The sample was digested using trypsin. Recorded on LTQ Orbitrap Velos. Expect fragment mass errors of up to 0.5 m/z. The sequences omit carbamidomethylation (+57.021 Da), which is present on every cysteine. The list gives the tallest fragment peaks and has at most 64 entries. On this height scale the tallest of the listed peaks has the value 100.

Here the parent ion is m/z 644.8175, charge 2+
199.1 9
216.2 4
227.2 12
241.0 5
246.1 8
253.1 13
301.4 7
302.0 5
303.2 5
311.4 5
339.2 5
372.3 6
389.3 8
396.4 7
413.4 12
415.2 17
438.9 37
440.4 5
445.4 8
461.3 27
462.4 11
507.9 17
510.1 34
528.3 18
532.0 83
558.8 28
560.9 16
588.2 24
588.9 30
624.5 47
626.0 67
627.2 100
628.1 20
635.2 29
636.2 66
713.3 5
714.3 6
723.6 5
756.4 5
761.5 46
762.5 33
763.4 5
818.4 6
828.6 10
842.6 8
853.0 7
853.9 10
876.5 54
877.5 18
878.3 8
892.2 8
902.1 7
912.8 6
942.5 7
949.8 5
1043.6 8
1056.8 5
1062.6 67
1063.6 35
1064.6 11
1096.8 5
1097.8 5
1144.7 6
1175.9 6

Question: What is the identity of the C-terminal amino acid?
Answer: Arginine, symbol R.

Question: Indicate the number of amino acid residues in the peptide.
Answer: It contains 11 residues.

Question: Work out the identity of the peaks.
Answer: y2 (246.1), y4 (461.3), y5 (624.5), y6 (761.5), y7 (876.5), y7(2+) (438.9), y9 (1062.6), y9(2+) (532.0), b2 (227.2), b4 (413.4), b5 (528.3), b7 (828.6), b8 (942.5), b9 (1043.6), b10-H2O (1096.8), a2 (199.1), prec-H2O(2+) (636.2), y4+i (462.4), y7+i (877.5), y9+i (1063.6), b10-H2O+i (1097.8)

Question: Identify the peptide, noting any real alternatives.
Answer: ILGEDHYNTAR
Assignment confidence: 0.99